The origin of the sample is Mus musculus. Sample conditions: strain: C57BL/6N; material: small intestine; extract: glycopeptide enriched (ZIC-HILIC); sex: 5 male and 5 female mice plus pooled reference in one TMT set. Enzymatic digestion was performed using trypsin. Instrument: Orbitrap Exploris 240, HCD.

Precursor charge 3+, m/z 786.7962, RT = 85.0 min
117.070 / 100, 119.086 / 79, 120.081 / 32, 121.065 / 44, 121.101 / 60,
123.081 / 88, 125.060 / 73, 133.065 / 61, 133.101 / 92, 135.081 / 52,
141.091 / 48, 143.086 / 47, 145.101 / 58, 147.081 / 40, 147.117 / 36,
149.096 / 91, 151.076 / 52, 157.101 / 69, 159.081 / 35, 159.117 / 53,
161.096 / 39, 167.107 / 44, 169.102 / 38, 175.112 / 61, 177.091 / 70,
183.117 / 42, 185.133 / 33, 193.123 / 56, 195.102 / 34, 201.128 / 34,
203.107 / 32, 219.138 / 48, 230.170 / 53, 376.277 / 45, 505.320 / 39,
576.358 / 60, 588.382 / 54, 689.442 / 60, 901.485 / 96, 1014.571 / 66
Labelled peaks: 230.170: cleaved tag; 376.277: y1; 505.320: y2; 576.358: y3; 689.442: y4; 901.485: b6; 1014.571: b7
Candidates: {"(tmt)-LELSDNIISGGLEVLAEK(tmt)": "90%"}
Formula: C99[13C]8H182N22[15N]2O34
Monoisotopic mass: 2357.3459 Da
Intensity explained: 19%
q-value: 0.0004
Protein match: Acidic leucine-rich nuclear phosphoprotein 32 family member E (Anp32e, P97822)
Protein positions: 69-86
Precursor neutral mass: 2357.367 Da
Order taken from the database: L1-N6, I8-V14